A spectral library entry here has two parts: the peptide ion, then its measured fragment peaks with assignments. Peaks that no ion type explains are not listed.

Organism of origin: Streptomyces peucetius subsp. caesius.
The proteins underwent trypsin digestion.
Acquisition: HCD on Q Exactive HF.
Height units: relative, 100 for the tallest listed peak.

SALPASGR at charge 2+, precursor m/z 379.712
[60.0451]=2 (a1)
[70.0658]=27 (P immonium)
[86.0970]=100 (L/I immonium)
[112.0870]=3 (R-NH3 immonium)
[131.0816]=15 (a2)
[141.1021]=5 (int PA-CO)
[157.1335]=6 (int AL-CO)
[158.0916]=4 (y1-NH3)
[159.0766]=24 (b2)
[169.0966]=5 (int PA)
[175.1192]=11 (y1)
[185.1283]=5 (int AL)
[235.1292]=2 (y5-H2O 2+)
[244.1351]=48 (y5 2+)
[272.1611]=4 (b3)
[319.1715]=9 (y3)
[390.2087]=18 (y4)
[470.2366]=3 (y5-NH3)
[487.2625]=55 (y5)
[600.3431]=2 (y6)
Match probability: 99%

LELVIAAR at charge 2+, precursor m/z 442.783
[72.0815]=22 (V immonium)
[84.0449]=6 (E-H2O immonium)
[86.0970]=100 (L/I immonium)
[102.0552]=7 (E immonium)
[112.0873]=3 (R-NH3 immonium)
[157.1337]=6 (int IA-CO)
[158.0925]=6 (y1-NH3)
[175.1192]=28 (y1)
[185.1290]=3 (int IA)
[185.1651]=11 (int LV-CO)
[213.1598]=7 (int LV)
[215.1393]=37 (a2)
[229.1292]=3 (y2-NH3)
[243.1342]=35 (b2)
[246.1562]=3 (y2)
[300.1667]=3 (y3-NH3)
[317.1931]=7 (y3)
[356.2187]=6 (b3)
[413.2495]=3 (y4-NH3)
[430.2769]=26 (y4)
[529.3513]=17 (y5)
[642.4318]=24 (y6)
[771.4730]=3 (y7)
Match probability: 99%

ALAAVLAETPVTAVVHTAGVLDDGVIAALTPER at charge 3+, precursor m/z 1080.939
[242.1500]=22 (int AAV)
[256.1655]=97 (b3)
[280.1670]=12 (int TPV-H2O)
[284.1978]=11 (int AVL)
[298.1758]=10 (int TPV)
[327.2026]=100 (b4)
[355.2343]=22 (int LAAV)
[401.2157]=29 (y3)
[426.2727]=79 (b5)
[502.2601]=26 (y4)
[539.3534]=23 (b6)
[610.3945]=14 (b7)
[686.3865]=18 (y6)
[757.4187]=15 (y7)
[870.5028]=22 (y8)
[1026.5939]=45 (y10)
[1141.6135]=26 (y11)
[1201.1484]=21 (y24 2+)
[1251.6772]=14 (y25 2+)
[1256.6416]=12 (y12)
[1351.7124]=18 (y27 2+)
[1352.2118]=35 (y27 2+ 13C)
[1369.7206]=30 (y13)
[1408.2360]=15 (y28 2+)
[1525.8051]=22 (y15)
[1596.8507]=23 (y16)
[1597.8439]=32 (y16 13C)
[1679.9081]=11 (y17-H2O)
[1697.9116]=39 (y17)
[1834.9431]=37 (y18)
[1934.0156]=30 (y19)
Match probability: 99%

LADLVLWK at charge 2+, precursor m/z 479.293
[72.0815]=4 (V immonium)
[84.0813]=3 (K-NH3 immonium)
[86.0970]=100 (L/I immonium)
[88.0400]=1 (D immonium)
[129.1025]=3 (y1-H2O)
[130.0868]=2 (y1-NH3)
[147.1128]=5 (y1)
[157.1337]=28 (a2)
[159.0913]=4 (W immonium)
[185.1286]=11 (b2)
[201.1230]=3 (int DL-CO)
[213.1607]=1 (int LV)
[229.1182]=6 (int DL)
[300.1542]=8 (b3)
[315.1820]=1 (y2-H2O)
[316.1677]=2 (y2-NH3)
[328.1875]=9 (int DLV)
[333.1921]=15 (y2)
[399.2265]=3 (int ADLV)
[441.2696]=4 (int DLVL)
[446.2763]=7 (y3)
[545.3446]=4 (y4)
[658.4293]=2 (y5)
[773.4543]=5 (y6)
[844.4944]=3 (y7)
Match probability: 99%

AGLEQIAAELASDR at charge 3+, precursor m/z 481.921
[101.0714]=5 (a2)
[102.0554]=18 (E immonium)
[115.0869]=15 (int AA-CO)
[129.0658]=9 (b2)
[143.0814]=8 (int AA)
[143.1180]=7 (int GL-CO)
[157.1339]=11 (int IA-CO)
[158.0924]=16 (y1-NH3)
[171.1130]=12 (int GL)
[173.0925]=5 (int AE-CO)
[175.1191]=69 (y1)
[185.1289]=9 (int IA)
[201.0879]=17 (int AE)
[215.1387]=5 (int LE-CO)
[240.0975]=9 (int EQ-H2O)
[242.1498]=15 (b3)
[243.1326]=5 (int LE)
[258.1082]=11 (int EQ)
[273.1193]=10 (y2-NH3)
[290.1465]=11 (y2)
[353.1839]=16 (b4-H2O)
[360.1526]=8 (y3-NH3)
[371.1935]=16 (b4)
[377.1779]=47 (y3)
[448.2151]=100 (y4)
[499.2482]=19 (b5)
[561.2999]=64 (y5)
[595.3111]=6 (b6-NH3)
[612.3364]=21 (b6)
[665.3610]=6 (b7-H2O)
[672.3300]=8 (y6-H2O)
[683.3720]=7 (b7)
[690.3473]=20 (y6)
[754.4047]=9 (b8)
[761.3746]=37 (y7)
[832.4235]=16 (y8)
Match probability: 99%

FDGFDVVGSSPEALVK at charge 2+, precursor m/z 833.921
[120.0812]=64 (F immonium)
[129.1027]=15 (y1-H2O)
[130.0870]=8 (y1-NH3)
[147.1130]=14 (y1)
[227.1028]=11 (int PE)
[235.1070]=19 (a2)
[246.1819]=9 (y2)
[263.1027]=44 (b2)
[298.1405]=17 (int PEA)
[320.1245]=82 (b3)
[359.2649]=14 (y3)
[362.1714]=8 (int FDV)
[411.2221]=17 (int PEAL)
[419.1916]=14 (int GFDV)
[430.3013]=18 (y4)
[510.2924]=8 (int PEALV)
[564.2096]=8 (b5-H2O)
[582.2200]=18 (b5)
[656.3988]=30 (y6)
[681.2854]=7 (b6)
[743.4277]=15 (y7)
[830.4691]=15 (y8)
[887.4846]=100 (y9)
[986.5500]=82 (y10)
[1085.6212]=19 (y11)
[1200.6470]=22 (y12)
Match probability: 99%